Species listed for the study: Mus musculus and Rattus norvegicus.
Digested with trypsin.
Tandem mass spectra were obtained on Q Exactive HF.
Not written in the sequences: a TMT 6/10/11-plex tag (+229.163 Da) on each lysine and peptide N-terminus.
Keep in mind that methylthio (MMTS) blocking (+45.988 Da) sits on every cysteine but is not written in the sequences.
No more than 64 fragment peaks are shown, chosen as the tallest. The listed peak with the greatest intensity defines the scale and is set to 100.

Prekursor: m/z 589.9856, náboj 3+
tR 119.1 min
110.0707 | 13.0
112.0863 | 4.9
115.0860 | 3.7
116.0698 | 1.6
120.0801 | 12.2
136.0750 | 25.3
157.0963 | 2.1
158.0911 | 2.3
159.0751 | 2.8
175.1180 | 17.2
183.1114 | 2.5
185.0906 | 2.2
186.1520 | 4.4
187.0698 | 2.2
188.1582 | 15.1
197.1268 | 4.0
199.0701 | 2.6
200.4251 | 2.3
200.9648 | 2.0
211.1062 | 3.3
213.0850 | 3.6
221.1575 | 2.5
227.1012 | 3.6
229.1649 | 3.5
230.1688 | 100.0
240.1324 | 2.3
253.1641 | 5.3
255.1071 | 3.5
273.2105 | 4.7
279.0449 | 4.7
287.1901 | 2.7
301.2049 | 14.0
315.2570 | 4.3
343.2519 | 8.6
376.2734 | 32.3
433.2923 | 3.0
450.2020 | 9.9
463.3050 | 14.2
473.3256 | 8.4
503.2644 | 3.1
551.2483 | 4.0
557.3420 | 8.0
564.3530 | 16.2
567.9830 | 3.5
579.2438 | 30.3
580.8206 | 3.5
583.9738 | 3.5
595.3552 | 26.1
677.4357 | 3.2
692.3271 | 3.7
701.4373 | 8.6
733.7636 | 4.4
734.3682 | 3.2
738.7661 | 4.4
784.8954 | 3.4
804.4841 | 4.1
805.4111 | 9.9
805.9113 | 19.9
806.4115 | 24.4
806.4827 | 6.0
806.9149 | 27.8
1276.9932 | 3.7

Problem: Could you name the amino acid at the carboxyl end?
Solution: Lysine (K)

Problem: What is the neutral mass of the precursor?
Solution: 1766.935 Da. Working: subtract the proton mass 1.00728 from the m/z, then multiply by 3.

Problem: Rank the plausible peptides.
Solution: ACEIRDQITSK
Reliability: 99%
Next best: none close

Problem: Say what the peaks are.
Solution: 376.2734 -> y1 | 463.3050 -> y2 | 564.3530 -> y3 | 677.4357 -> y4 | 595.3552 -> y8^2 | 734.3682 -> y10^2 | 301.2049 -> b1 | 450.2020 -> b2 | 579.2438 -> b3 | 692.3271 -> b4 | 273.2105 -> a1 | 551.2483 -> a3 | 112.0863 -> imm(R-NH3) | 230.1688 -> whole tag

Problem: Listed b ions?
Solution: b1, b2, b3 and b4.

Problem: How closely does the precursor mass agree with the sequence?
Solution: Calculated m/z 589.9881 implies an error of -4.2 ppm.